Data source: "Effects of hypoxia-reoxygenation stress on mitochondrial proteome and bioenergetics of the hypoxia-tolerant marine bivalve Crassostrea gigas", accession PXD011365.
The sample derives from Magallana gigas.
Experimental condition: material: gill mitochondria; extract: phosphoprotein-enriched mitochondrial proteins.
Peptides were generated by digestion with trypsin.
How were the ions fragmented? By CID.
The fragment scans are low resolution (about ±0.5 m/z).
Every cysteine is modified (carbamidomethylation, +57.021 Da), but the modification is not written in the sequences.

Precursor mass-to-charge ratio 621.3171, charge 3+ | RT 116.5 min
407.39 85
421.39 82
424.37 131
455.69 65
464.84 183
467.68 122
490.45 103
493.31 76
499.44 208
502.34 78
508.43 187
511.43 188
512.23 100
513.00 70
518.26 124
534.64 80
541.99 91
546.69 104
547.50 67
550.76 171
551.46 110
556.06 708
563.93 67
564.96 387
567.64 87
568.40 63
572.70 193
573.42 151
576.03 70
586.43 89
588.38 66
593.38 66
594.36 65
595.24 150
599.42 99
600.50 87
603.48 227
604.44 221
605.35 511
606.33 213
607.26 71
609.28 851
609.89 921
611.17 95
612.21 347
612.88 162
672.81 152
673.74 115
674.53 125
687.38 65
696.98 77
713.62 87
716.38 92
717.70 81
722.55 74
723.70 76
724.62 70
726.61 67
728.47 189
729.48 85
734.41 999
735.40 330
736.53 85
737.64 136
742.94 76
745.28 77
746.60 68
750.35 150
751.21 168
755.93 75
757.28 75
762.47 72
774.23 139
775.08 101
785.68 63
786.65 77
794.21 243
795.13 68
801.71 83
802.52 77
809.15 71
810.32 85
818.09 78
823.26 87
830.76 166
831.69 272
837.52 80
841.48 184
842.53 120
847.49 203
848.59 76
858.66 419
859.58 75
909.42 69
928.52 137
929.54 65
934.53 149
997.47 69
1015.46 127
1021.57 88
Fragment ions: 518.26 (y4), 605.35 (y5), 734.41 (y6), 847.49 (y7), 934.53 (y8), 467.68 (y8^2), 1021.57 (y9), 511.43 (y9^2), 696.98 (y12^2), 831.69 (y14^2), 599.42 (b5), 841.48 (b7), 421.39 (b7^2), 928.52 (b8), 464.84 (b8^2), 1015.46 (b9), 508.43 (b9^2), 564.96 (b10^2), 672.81 (b12^2), 737.64 (b13^2), 794.21 (b14^2), 858.66 (b15^2), 588.38 (y5-NH3), 716.38 (y6-H2O), 556.06 (b10-H2O^2), 728.47 (b6 or b13-H2O^2), 606.33 (y5 iso1), 735.40 (y6 iso1), 842.53 (b7 iso1), 848.59 (y7 iso1), 929.54 (b8 iso1)
Proposed sequence: AEIREELSSLESEIEK
P(correct): 0.99
Modified residues: none
Chemical formula: C78H132N20O32
Precursor mass error: -1.2 ppm
Bond coverage: 12 of 15
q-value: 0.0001
Order not shown by the fragments: A1-E2, I3-R4, E6-L7